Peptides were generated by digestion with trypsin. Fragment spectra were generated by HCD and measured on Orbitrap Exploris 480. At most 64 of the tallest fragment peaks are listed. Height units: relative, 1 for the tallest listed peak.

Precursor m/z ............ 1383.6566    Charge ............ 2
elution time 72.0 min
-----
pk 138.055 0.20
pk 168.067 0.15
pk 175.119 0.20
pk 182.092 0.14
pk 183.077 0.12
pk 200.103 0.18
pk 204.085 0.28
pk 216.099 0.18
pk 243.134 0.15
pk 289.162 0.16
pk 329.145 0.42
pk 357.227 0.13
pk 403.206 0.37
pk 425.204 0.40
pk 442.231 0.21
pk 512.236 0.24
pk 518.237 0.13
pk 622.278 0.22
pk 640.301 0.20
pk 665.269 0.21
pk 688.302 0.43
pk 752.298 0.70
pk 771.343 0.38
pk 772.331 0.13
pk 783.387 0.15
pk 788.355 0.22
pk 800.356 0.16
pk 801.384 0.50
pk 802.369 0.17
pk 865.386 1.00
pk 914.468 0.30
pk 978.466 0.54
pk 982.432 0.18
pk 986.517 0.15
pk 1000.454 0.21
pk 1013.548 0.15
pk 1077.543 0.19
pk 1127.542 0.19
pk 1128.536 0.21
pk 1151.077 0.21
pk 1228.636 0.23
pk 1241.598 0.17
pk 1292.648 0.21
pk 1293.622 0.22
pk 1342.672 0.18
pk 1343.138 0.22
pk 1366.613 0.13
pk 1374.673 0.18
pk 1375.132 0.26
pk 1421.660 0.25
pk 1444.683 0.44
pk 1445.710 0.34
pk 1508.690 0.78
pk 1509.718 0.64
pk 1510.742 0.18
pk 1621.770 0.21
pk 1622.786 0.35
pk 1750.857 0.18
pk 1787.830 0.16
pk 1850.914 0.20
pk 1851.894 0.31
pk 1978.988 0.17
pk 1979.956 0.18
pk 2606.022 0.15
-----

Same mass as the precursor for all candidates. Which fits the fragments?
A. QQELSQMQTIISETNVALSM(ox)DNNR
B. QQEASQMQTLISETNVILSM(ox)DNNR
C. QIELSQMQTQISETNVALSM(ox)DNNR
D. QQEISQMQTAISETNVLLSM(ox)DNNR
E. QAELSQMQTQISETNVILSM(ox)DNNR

Candidate E: QAELSQMQTQISETNVILSM(ox)DNNR.

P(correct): 99%
Identified fragments:
175.12  y1
289.16  y2
403.21  y3
518.24  y4
665.27  y5
752.30  y6
865.39  y7
978.47  y8
1077.54  y9
1292.65  y11
1421.66  y12
1508.69  y13
1621.77  y14
1850.91  y16
1978.99  y17
200.10  b2
329.15  b3
442.23  b4
788.36  b7
688.30  y6-CH4SO
801.38  y7-CH4SO
914.47  y8-CH4SO
1228.64  y11-CH4SO
182.09  b2-H2O
183.08  b2-NH3
425.20  b4-NH3
512.24  b5-NH3
640.30  b6-NH3
771.34  b7-NH3
1000.45  b9-NH3
1241.60  b11-NH3
1374.67  prec-H2O++
1375.13  prec-NH3++
216.10  internal-SQ
243.13  internal-EL
1622.79  y14 isotope